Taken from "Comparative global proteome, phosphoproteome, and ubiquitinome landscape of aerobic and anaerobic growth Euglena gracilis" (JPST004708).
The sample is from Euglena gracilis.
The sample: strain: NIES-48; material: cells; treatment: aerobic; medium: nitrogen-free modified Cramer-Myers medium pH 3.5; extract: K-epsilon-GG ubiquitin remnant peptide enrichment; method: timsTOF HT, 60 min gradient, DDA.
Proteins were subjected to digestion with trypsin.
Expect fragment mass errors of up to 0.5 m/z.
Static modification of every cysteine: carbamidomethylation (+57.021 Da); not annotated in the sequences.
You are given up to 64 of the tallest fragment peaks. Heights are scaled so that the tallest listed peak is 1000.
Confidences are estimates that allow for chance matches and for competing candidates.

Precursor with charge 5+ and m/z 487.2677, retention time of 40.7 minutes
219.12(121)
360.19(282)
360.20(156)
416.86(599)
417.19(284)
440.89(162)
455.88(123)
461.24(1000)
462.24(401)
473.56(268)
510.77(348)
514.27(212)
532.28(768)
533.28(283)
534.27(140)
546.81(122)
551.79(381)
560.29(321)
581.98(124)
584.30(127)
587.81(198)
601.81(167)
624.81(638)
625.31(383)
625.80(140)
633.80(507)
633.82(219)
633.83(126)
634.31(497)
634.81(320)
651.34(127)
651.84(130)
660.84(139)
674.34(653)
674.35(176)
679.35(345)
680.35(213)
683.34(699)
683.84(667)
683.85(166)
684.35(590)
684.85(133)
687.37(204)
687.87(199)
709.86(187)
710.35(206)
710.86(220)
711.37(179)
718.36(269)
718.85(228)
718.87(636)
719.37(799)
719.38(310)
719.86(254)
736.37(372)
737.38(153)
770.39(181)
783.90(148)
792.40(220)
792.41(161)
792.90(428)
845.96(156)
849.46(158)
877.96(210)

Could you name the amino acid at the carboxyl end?
Lysine, symbol K.

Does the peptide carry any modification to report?
Yes, this peptide carries oxidation on M11.

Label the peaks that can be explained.
- 461.24: y5
- 532.28: y6
- 683.34: b12 2+
- 718.87: b13 2+
- 633.80: b11 2+
- 792.90: b14 2+
- 462.24: y5 13C
- 736.37: y8
- 679.35: y7
- 560.29: b10 2+
- 533.28: y6 13C
- 360.19: y4
- 718.36: y8-H2O
- 514.27: y6-H2O
- 877.96: b16 2+
- 674.35: b12-H2O 2+
- 849.46: y9
- 737.38: y8 13C
- 584.30: y12 2+

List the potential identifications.
EAEIKHARLAM[Oxidation]VAFLGFATAAAK
Confidence: 0.99

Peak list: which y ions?
y4, y5, y6, y7, y8, y9 and y12.

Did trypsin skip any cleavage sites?
Cleavage was missed after K5 and R8, for a total of 2.